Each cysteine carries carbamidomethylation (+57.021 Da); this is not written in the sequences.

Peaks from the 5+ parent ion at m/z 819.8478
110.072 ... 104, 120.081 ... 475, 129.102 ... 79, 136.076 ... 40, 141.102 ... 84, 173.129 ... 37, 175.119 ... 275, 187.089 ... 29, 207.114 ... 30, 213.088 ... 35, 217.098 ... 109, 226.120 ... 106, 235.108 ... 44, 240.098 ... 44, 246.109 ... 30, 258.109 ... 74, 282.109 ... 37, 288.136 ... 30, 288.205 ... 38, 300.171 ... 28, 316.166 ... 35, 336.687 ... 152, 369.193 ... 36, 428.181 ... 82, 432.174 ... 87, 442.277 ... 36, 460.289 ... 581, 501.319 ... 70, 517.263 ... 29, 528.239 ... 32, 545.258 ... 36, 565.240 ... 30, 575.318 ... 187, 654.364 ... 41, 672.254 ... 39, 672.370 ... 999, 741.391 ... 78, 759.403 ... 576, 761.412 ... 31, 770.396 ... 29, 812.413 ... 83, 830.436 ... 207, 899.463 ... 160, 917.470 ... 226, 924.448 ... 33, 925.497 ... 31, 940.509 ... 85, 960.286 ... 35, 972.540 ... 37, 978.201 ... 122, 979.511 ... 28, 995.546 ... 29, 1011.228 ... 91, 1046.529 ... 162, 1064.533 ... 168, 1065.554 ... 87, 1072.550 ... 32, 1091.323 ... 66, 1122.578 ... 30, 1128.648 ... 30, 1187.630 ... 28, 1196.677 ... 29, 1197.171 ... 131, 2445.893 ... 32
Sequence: SSEQILATLKGHTKKVTSVVFHPSQDLVFSASPDATIR
ID confidence: 0.90
Formula: C182H296N50O57 | Calculated mass: 4094.1800 Da | From protein: Pre-mRNA-processing factor 19 (PRPF19, Q9UMS4) | Location: 252-289 | Species: Homo sapiens | Measured neutral mass: 4094.203 Da | Order taken from the database: S1-Q4, L6-T8, L9-H22, P23-D26, S30-A31, A35-T36
What each peak is:
m/z 175.119: y1
m/z 288.205: y2
m/z 460.289: y4
m/z 575.318: y5
m/z 672.370: y6
m/z 336.687: y6^2+
m/z 759.403: y7
m/z 917.470: y9
m/z 1064.533: y10
m/z 432.174: b4
m/z 545.258: b5
m/z 830.436: b8
m/z 1196.677: b22^2+
m/z 940.509: b26^3+
m/z 978.201: b27^3+
m/z 1011.228: b28^3+
m/z 442.277: y4-H2O
m/z 654.364: y6-H2O
m/z 741.391: y7-H2O
m/z 899.463: y9-H2O
m/z 1046.529: y10-H2O
m/z 812.413: b8-H2O
m/z 925.497: b9-H2O
m/z 517.263: a5
m/z 207.114: int. FS-CO
m/z 213.088: int. PD
m/z 217.098: int. FS-H2O
m/z 235.108: int. FS
m/z 240.098: int. EQ-H2O
m/z 246.109: int. SAS
m/z 258.109: int. EQ
m/z 428.181: int. PSQD
m/z 110.072: imm. H
m/z 120.081: imm. F

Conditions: Sample organism: Homo sapiens. The proteins underwent trypsin digestion. The technique used to fragment the peptides was HCD.